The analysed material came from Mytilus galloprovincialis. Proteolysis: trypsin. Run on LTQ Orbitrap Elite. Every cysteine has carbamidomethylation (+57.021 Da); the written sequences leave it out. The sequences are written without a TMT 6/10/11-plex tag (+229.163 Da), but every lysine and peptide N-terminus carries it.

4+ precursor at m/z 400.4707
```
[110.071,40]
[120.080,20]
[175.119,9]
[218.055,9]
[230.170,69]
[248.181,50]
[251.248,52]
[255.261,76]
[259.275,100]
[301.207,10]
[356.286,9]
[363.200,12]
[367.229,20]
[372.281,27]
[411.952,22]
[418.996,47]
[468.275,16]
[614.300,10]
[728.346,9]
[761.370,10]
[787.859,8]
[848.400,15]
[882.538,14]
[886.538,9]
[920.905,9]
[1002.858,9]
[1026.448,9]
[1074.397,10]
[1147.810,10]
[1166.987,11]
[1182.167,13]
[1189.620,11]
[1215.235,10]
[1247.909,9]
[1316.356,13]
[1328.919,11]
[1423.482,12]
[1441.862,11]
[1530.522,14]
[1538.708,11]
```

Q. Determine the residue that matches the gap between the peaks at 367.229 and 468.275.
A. The observed gap, 101.046, agrees with the residue mass of threonine (T), 101.048.

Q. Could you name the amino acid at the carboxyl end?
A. Arginine, written R.

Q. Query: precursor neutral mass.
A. That works out to 1597.854 Da: (m/z − 1.00728) × 4.

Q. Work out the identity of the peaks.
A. 175.119 is y1 +R, 363.200 is y3 +ST, 614.300 is y5 +NH, 761.370 is y6 +F, 848.400 is y7 +S, 367.229 is b1 +H, 468.275 is b2 +T, 110.071 is H immonium, 120.080 is F immonium, 230.170 is tag ion

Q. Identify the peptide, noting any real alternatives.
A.
1) HTIVASFNHSTR [firm]

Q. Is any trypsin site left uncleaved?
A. Zero.

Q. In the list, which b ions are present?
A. b1 and b2.